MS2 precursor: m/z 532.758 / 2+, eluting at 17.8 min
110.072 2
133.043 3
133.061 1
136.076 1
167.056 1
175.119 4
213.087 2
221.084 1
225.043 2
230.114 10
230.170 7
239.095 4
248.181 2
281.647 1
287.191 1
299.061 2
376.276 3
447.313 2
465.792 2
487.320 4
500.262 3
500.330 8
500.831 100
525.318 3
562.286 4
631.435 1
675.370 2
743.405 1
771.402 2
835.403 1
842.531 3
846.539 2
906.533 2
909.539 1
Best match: [TMT6plex]-GAGM[Oxidation]IC[Carbamidomethyl]PN
Conf.: 0.85
Also possible: other, probability 0.15
Modified residues: a TMT 6/10/11-plex tag on the N-terminus, oxidation on M4 and carbamidomethylation on C6 | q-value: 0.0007 | Protein match: Arginine biosynthesis bifunctional protein ArgJ (argJ, A0ABX6NF04) | Protein positions: 177-184 | Taxon: Oceanidesulfovibrio marinus | Observed mass: 1063.501 Da | Peptide ends: one end was not made by the enzyme | Residues the ladder does not order: A2-M4
Matched peaks: [(133.061, "y1"), (230.114, "y2"), (287.191, "b1"), (562.286, "b4"), (675.370, "b5"), (835.403, "b6"), (213.087, "y2-NH3"), (771.402, "b6-CH4SO"), (133.043, "imm(C(cam))"), (230.170, "tag ion")]

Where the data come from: Sample from Oceanidesulfovibrio marinus. The sample: run type: fraction series; strain: CS1; material: cells. The proteins had been digested by trypsin. Instrument used: Q Exactive Plus. Fragmentation used: HCD.